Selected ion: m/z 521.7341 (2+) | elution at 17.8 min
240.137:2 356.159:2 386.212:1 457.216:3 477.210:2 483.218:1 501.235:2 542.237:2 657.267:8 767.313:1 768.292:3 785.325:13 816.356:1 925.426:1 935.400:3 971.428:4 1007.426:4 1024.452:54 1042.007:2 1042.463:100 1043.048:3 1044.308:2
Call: EKQDWEHA
Est. probability: 99%
Alternative assignments: none
Mods: none; Formula: C45H63N13O16; Calculated mass: 1041.4516 Da; Taxon: Homo sapiens; Observed mass: 1041.454 Da; Stretches of unproven order: none
What each peak is:
356.159: y3
542.237: y4
657.267: y5
785.325: y6
457.216: y7(2+)
386.212: b3
501.235: b4
816.356: b6
477.210: b7(2+)
767.313: y6-18
768.292: y6-17
240.137: b2-18
483.218: b4-18
935.400: b7-18
1042.463: precursor

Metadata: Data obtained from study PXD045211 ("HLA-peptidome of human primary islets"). The sample originates from Homo sapiens. Sample conditions: material: pancreatic islets; clinical group: non-diabetic donor; treatment: none (untreated); extract: HLA class I-bound peptides (W6/32 immunoprecipitation). No protease was added before measurement. Spectrometer: timsTOF SCP.